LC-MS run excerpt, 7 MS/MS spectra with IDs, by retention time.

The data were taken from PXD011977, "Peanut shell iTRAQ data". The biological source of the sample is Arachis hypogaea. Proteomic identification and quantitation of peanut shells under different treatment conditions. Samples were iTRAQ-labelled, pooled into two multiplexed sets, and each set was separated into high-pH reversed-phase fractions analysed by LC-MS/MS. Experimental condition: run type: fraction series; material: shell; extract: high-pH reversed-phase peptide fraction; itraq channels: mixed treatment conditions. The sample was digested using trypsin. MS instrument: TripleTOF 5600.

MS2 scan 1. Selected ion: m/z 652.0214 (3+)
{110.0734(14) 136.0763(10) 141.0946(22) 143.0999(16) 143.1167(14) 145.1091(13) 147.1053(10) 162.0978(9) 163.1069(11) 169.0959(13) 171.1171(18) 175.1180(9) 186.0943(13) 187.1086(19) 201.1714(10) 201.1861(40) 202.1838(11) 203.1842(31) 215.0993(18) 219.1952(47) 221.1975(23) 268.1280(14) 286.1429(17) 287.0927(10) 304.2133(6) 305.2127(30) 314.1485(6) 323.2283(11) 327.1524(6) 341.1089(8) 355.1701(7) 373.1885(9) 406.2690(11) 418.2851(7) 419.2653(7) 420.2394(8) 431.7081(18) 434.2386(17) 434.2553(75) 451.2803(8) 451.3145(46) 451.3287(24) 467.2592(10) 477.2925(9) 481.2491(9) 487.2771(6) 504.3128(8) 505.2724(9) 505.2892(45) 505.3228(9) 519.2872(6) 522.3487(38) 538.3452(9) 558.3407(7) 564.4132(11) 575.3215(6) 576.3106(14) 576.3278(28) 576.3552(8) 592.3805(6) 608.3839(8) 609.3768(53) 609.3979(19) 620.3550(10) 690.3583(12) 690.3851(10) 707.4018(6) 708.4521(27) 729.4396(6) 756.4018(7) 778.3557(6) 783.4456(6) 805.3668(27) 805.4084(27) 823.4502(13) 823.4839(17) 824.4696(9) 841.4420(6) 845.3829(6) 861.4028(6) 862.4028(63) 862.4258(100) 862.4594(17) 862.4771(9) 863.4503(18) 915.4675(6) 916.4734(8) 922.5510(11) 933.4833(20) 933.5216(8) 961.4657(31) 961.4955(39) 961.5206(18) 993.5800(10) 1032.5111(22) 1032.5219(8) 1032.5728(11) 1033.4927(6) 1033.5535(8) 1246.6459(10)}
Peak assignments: 451.3145 (y1), 522.3487 (y2), 609.3768 (y3), 708.4521 (y4), 823.4839 (y5), 922.5510 (y6), 993.5800 (y7), 434.2553 (b1), 505.2892 (b2), 576.3278 (b3), 690.3851 (b4), 805.4084 (b5), 862.4258 (b6), 961.4955 (b7), 1032.5219 (b8), 1246.6459 (b10), 505.3228 (y2-NH3), 487.2771 (b2-H2O), 845.3829 (b6-NH3), 477.2925 (a2), 305.2127 (cleaved tag)
Best match: [iTRAQ8plex]-EAANDGVAVDVSAK[iTRAQ8plex] 99%
Modifications: an iTRAQ 8-plex tag on the N-terminus and an iTRAQ 8-plex tag on K14 | Mass error: -10.5 ppm

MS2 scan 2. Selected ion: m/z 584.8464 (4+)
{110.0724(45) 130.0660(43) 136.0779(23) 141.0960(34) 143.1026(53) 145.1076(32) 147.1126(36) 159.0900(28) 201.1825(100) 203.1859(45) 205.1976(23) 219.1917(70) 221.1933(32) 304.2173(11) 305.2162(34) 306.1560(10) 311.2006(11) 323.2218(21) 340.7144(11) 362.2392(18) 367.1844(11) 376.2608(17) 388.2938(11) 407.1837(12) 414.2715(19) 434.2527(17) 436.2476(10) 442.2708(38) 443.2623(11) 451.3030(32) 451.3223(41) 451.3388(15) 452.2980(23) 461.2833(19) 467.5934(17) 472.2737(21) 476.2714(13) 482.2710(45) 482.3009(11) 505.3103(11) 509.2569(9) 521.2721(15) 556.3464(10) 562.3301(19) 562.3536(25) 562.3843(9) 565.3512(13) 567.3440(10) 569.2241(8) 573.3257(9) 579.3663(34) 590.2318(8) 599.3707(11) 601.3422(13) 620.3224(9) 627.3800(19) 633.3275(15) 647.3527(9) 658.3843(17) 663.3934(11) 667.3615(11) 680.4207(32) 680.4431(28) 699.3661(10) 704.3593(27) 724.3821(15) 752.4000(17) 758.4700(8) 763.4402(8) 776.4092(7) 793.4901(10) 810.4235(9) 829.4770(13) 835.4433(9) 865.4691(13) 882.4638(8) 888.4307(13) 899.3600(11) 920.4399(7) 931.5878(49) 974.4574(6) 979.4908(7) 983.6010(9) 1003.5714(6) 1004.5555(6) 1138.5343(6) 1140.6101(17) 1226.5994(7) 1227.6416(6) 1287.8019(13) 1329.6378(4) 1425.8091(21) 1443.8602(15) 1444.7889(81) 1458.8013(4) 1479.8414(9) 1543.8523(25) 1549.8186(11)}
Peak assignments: 451.3223 (y1), 579.3663 (y2), 680.4207 (y3), 340.7144 (y3(2+)), 793.4901 (y4), 442.2708 (b1), 931.5878 (b3), 311.2006 (b3(3+)), 565.3512 (b5(2+)), 658.3843 (b6(2+)), 1444.7889 (b7), 482.2710 (b7(3+)), 1543.8523 (b8), 562.3536 (y2-NH3), 663.3934 (y3-NH3), 556.3464 (b5-H2O(2+)), 763.4402 (b8-H2O(2+)), 414.2715 (a1), 110.0724 (imm. H), 159.0900 (imm. W)
Best match: [iTRAQ8plex]-HGK[iTRAQ8plex]PTWEVITQK[iTRAQ8plex] 99%
Modifications: an iTRAQ 8-plex tag on the N-terminus, an iTRAQ 8-plex tag on K3 and an iTRAQ 8-plex tag on K12 | Mass error: -9.2 ppm

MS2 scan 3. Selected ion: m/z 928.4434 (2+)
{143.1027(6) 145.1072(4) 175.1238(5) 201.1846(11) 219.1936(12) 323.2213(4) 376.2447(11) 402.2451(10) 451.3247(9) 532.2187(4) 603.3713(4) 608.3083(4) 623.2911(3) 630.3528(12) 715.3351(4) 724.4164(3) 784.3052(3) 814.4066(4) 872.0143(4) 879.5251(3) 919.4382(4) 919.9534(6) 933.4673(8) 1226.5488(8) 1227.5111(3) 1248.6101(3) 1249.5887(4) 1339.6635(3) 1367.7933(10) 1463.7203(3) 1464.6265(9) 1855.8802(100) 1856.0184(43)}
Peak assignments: 402.2451 (y4), 630.3528 (y6), 933.4673 (y9), 1248.6101 (y11), 608.3083 (b3), 1226.5488 (b8), 814.4066 (y8-H2O), 919.4382 (precursor-H2O(2+)), 919.9534 (precursor-NH3(2+))
Best match: [iTRAQ8plex]-SSEWETSDIDAVGR 90%
Modifications: an iTRAQ 8-plex tag on the N-terminus | Mass error: -9.7 ppm

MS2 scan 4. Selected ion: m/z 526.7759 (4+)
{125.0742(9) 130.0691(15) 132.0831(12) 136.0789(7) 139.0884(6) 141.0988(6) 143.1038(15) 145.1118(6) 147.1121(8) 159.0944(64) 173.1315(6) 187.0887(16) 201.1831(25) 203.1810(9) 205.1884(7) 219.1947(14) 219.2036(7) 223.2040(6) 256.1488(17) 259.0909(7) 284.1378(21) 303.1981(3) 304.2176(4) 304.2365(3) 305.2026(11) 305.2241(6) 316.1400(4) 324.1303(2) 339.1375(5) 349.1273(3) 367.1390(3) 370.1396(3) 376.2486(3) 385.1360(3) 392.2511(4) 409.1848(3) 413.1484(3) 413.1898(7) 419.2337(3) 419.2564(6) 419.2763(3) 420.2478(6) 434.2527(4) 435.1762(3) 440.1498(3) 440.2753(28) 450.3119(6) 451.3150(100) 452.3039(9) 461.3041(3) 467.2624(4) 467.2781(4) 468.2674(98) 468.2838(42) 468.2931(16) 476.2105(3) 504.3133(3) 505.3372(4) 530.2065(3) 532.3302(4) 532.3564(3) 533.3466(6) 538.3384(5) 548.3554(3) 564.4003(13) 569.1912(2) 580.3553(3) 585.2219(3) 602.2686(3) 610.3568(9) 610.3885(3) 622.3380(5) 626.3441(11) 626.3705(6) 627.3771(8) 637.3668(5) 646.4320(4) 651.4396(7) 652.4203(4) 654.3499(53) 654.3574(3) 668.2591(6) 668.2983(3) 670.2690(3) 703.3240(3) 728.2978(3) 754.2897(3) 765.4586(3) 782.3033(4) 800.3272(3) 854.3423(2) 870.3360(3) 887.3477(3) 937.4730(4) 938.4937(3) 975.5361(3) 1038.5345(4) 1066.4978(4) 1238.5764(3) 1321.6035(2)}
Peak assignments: 451.3150 (y1), 564.4003 (y2), 651.4396 (y3), 468.2838 (b1), 654.3574 (b2), 937.4730 (b4), 1238.5764 (b7), 1321.6035 (b8-H2O), 440.2753 (a1), 626.3705 (a2), 159.0944 (imm. W)
Best match: [iTRAQ8plex]-YWPWEDGTNSLK[iTRAQ8plex] 99%
Modifications: an iTRAQ 8-plex tag on the N-terminus and an iTRAQ 8-plex tag on K12 | Mass error: -6.7 ppm

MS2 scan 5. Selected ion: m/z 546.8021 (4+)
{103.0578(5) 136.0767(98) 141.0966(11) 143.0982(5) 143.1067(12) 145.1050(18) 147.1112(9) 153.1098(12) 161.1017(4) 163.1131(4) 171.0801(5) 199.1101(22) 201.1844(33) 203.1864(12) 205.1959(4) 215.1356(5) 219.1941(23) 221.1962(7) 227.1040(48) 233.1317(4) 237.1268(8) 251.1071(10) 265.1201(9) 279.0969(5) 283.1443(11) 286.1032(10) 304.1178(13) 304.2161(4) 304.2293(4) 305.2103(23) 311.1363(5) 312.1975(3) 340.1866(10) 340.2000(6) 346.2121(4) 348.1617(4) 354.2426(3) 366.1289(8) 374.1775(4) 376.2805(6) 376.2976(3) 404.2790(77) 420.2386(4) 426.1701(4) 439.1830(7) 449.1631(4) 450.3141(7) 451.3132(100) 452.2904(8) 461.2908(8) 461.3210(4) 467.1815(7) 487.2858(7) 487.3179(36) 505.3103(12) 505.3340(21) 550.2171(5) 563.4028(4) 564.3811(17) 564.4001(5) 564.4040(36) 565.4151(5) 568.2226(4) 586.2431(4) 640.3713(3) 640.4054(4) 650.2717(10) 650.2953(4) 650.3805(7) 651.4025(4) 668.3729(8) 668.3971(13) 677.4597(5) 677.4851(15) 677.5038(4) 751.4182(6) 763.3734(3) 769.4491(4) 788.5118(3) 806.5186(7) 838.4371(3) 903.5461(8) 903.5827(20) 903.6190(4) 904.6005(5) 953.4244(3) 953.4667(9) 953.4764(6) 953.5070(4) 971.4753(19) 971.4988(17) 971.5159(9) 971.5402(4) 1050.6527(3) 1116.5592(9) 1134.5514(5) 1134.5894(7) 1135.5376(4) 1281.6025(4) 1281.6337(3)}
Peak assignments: 451.3132 (y1), 564.4040 (y2), 677.4851 (y3), 806.5186 (y4), 903.5827 (y5), 452.2904 (y5(2+)), 1050.6527 (y6), 404.2790 (b1), 505.3340 (b2), 668.3971 (b3), 769.4491 (b4), 971.4988 (b6), 1134.5514 (b7), 1281.6337 (b8), 788.5118 (y4-H2O), 487.3179 (b2-H2O), 650.3805 (b3-H2O), 751.4182 (b4-H2O), 953.4764 (b6-H2O), 1116.5592 (b7-H2O), 376.2805 (a1), 640.4054 (a3), 227.1040 (int PE), 265.1201 (int TY), 279.0969 (int DY), 340.1866 (int PEL), 366.1289 (int SDY), 136.0767 (imm. Y), 305.2103 (cleaved tag)
Best match: [iTRAQ8plex]-VTYTSDYFPELLK[iTRAQ8plex] 99%
Modifications: an iTRAQ 8-plex tag on the N-terminus and an iTRAQ 8-plex tag on K13 | Mass error: -8.3 ppm

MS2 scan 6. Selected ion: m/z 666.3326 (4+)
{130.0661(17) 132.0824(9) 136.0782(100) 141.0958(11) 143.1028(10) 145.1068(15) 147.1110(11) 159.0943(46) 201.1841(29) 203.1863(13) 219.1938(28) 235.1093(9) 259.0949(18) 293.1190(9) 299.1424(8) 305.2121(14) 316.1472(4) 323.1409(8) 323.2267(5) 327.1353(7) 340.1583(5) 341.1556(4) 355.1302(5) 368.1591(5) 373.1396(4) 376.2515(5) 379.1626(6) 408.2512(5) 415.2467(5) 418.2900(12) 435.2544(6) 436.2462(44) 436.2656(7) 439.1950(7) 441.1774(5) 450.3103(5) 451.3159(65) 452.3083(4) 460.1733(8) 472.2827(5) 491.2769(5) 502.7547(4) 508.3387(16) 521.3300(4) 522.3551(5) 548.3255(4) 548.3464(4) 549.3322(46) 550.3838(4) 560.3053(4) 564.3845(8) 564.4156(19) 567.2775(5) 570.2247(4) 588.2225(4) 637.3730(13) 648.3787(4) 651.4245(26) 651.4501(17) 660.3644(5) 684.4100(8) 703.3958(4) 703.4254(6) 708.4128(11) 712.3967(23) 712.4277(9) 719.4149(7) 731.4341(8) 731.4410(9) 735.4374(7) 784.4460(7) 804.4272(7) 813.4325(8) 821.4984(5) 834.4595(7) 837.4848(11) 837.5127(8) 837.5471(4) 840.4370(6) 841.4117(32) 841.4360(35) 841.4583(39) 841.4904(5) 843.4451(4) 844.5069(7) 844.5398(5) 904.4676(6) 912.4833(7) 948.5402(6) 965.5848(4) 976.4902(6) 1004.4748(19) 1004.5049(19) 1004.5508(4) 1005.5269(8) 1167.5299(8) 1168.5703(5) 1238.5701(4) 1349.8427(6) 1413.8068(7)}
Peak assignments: 451.3159 (y1), 651.4245 (y3), 837.5127 (y4), 965.5848 (y5), 436.2462 (b1), 549.3322 (b2), 712.3967 (b3), 841.4360 (b4), 1004.5049 (b5), 948.5402 (y5-NH3), 408.2512 (a1), 521.3300 (a2), 684.4100 (a3), 136.0782 (imm. Y), 159.0943 (imm. W), 305.2121 (cleaved tag)
Best match: [iTRAQ8plex]-MIYEYYASGAEDQWSLK[iTRAQ8plex] 99%
Modifications: an iTRAQ 8-plex tag on the N-terminus and an iTRAQ 8-plex tag on K17 | Mass error: -8.7 ppm

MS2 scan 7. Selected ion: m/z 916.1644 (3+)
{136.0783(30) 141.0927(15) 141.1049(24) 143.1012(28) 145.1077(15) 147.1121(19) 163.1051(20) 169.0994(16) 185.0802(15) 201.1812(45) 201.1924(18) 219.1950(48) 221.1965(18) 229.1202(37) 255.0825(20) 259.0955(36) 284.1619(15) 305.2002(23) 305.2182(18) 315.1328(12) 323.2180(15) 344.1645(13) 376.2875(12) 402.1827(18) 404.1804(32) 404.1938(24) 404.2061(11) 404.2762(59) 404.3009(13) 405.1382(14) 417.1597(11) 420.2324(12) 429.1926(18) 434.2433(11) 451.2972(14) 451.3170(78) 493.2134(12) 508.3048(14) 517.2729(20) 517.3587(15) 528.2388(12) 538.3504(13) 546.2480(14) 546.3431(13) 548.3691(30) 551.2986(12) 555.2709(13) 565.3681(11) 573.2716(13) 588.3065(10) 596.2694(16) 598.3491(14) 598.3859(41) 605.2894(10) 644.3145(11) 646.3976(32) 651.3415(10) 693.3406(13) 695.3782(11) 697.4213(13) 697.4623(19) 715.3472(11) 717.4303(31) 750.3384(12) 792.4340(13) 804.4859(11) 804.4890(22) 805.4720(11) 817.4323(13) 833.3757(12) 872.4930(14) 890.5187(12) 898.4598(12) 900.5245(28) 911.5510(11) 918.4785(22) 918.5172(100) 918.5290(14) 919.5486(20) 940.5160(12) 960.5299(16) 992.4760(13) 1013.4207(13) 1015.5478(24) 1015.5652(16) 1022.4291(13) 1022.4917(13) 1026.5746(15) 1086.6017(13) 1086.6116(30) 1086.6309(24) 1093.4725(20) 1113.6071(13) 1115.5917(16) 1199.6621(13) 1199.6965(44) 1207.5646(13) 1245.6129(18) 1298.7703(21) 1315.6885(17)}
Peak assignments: 451.3170 (y1), 598.3859 (y2), 697.4623 (y3), 911.5510 (y5), 1026.5746 (y6), 1113.6071 (y7), 1015.5478 (y16(2+)), 1115.5917 (y18(2+)), 404.2762 (b1), 517.3587 (b2), 646.3976 (b3), 804.4859 (b5), 918.5172 (b6), 1015.5652 (b7), 1086.6116 (b8), 1199.6965 (b9), 1298.7703 (b10), 900.5245 (b6-H2O), 376.2875 (a1), 890.5187 (a6), 417.1597 (int SDDV)
Best match: [iTRAQ8plex]-VIEASNPALVTFSSDDVVFK[iTRAQ8plex] 99%
Modifications: an iTRAQ 8-plex tag on the N-terminus and an iTRAQ 8-plex tag on K20 | Mass error: -12.2 ppm